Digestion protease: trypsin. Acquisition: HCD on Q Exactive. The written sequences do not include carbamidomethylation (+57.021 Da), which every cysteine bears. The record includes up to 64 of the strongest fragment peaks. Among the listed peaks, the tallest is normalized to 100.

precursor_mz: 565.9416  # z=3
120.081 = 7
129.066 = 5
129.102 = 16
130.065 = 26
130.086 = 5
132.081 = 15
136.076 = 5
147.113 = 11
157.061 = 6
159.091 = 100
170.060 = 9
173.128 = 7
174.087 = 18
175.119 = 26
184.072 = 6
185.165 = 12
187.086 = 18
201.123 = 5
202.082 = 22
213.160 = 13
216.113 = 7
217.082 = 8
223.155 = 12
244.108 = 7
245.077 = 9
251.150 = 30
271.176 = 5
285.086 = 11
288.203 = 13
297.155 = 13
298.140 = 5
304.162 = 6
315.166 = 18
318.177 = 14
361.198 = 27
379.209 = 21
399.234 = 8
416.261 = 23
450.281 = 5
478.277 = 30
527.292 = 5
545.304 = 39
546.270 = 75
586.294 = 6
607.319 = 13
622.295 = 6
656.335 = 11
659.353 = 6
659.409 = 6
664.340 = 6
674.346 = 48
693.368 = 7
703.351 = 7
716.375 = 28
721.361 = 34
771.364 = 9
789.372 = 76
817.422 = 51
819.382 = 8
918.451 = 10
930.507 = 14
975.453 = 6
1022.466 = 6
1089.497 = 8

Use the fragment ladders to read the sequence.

Converting the precursor at m/z 565.9416 (3+) to neutral mass gives 1694.803 Da.

y series, C-terminal residue first, counted from water plus a proton (19.018):
y1 175.119: +156.101 = R
y2 288.203: +113.084 = L/I
y3 416.261: +128.058 = Q
y4 545.304: +129.043 = E
y5 674.346: +129.042 = E
y6 789.372: +115.026 = D
y7 975.453: +186.081 = W
y(n) 1089.497: +114.044 = tentatively N, or G + G
What is left from the last y ion to MH+: 606.31 = residues left unassigned

From a start of one proton (1.007), the b ions read from the N-terminal end:
b2 251.150: +250.143 = a gap that could be H + L/I
b3 379.209: +128.059 = Q
b4 478.277: +99.068 = V
b5 607.319: +129.042 = E
b6 664.340: +57.021 = G
b7 721.361: +57.021 = G
b9 1022.466: +301.105 = a gap that could be D + W

Reading, N- to C-terminus: [250.143 Da]QVEGGWDEEQLR (unresolved stretches are given as masses). Each L may be isoleucine.

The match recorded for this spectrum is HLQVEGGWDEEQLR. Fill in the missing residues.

Gap 250.143 -> HL (250.143)
Peptide mass: 1694.801 Da (calculated).

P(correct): 0.99
Interpreted peaks:
mz,ion
159.091,Imm-W
175.119,y(1)
216.113,int GW-CO
217.082,int DE-CO
223.155,a(2)
244.108,int GW
245.077,int DE
251.150,b(2)
271.176,y(2)-NH3
288.203,y(2)
304.162,b(5)²⁺
361.198,b(3)-H2O
379.209,b(3)
399.234,y(3)-NH3
416.261,y(3)
450.281,a(4)
478.277,b(4)
527.292,y(4)-H2O
545.304,y(4)
607.319,b(5)
656.335,y(5)-H2O
664.340,b(6)
674.346,y(5)
693.368,a(7)
703.351,b(7)-H2O
721.361,b(7)
771.364,y(6)-H2O
789.372,y(6)
975.453,y(7)
1022.466,b(9)
1089.497,y(9)
Probably co-isolated: NSLTGLPMGGGK [z=2] - y(1) 147.113, b(2) 202.082, b(3) 315.166, y(4) 318.177, y(6) 546.270, y(7) 659.353, y(8) 716.375, y(9) 817.422, y(10) 930.507